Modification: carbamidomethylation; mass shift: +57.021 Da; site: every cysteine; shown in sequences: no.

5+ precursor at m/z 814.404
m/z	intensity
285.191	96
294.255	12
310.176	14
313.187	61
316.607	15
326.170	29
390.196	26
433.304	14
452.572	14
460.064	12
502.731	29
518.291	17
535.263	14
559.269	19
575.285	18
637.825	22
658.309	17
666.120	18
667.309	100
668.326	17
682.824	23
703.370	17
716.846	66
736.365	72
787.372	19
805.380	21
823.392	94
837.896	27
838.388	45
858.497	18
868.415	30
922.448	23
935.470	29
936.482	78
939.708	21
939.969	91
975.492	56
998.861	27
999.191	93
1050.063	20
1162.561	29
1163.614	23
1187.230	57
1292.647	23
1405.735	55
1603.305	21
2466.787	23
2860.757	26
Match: AAAVPVEFQEHHLSEVQNMASEEKLEQVLSSMKENK with an M+1 precursor
Match probability: 80%
Other candidates: AAAVPVEFQEHHLSEVQN(deam)MASEEKLEQVLSSMKENK (5%)
Source protein: Isocitrate dehydrogenase [NAD] subunit beta, mitochondrial (IDH3B, O43837) | Protein positions: 73-108 | Taxon: Homo sapiens | Measured neutral mass: 4066.984 Da (M+1 peak)
Assignments for the leading candidate: 285.191: a4, 313.187: b4, 326.170: PVE internal, 390.196: y3, 518.291: y4, 637.825: y11-H2O++, 703.370: y12++, 736.365: y6, 805.380: y7-H2O, 823.392: y7, 936.482: y8, 939.969: y16++, 975.492: y17++, 1162.561: b11-NH3, 1163.614: y10, 1292.647: y11, 1405.735: y12

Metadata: Species of origin: Homo sapiens. Sample details: material: colon mucosa biopsy; clinical group: rheumatoid arthritis, gastrointestinal healthy; method: label-free LC-MS/MS, Q Exactive Plus, positive DDA. Proteolytic enzyme: trypsin. Precursor fragmentation: HCD.